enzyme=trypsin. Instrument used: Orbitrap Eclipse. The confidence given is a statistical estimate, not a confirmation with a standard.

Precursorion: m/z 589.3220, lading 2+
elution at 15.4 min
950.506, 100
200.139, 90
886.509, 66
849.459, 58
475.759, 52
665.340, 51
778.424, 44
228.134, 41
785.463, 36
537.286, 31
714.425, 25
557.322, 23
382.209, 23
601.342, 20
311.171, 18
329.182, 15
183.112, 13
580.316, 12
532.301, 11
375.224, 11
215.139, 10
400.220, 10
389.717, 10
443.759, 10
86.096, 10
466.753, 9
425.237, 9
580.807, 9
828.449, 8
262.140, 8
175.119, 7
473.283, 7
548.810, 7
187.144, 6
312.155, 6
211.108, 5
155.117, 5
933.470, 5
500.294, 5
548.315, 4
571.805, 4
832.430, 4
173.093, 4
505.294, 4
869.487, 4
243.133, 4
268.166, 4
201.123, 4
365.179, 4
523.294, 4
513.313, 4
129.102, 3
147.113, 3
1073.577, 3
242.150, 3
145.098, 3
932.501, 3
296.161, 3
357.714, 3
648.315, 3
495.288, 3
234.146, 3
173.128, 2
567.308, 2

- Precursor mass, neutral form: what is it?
  Computed: 1176.629 Da. Method: (m/z − 1.00728) × 2.

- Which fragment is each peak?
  {"y1+ +R": 175.119, "y4+ +SM[+15.9949]K": 537.286, "y5+ +Q": 665.340, "y6+ +I": 778.424, "y6++": 389.717, "y7+ +A": 849.459, "y7++": 425.237, "y8+ +T": 950.506, "y8++": 475.759, "y9++ +L": 532.301, "b2+ +NL": 228.134, "b3+ +T": 329.182, "b4+ +A": 400.220, "y4-CH4SO+": 473.283, "y5-CH4SO+": 601.342, "y5-NH3+": 648.315, "y6-CH4SO+": 714.425, "y6-CH4SO++": 357.714, "y7-CH4SO+": 785.463, "y7-NH3+": 832.430, "y8-CH4SO+": 886.509, "y8-H2O+": 932.501, "y8-CH4SO++": 443.759, "y8-H2O++": 466.753, "y9-H2O++": 523.294, "b2-NH3+": 211.108, "b3-H2O+": 311.171, "b3-NH3+": 312.155, "b4-H2O+": 382.209, "b5-H2O+": 495.288, "a2+": 200.139, "p-CH4SO++": 557.322, "p-H2O++": 580.316, "p-NH3++": 580.807, "int(TA-CO)": 145.098, "int(TA)": 173.093, "int(LT-CO)": 187.144, "int(LT)": 215.139, "int(IQ)": 242.150, "imm(L/I)": 86.096}

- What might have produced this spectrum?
  NLTAIQSM[+15.9949]KR
Reliability: very strong

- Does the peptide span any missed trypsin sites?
  Missed sites: 1, after K9.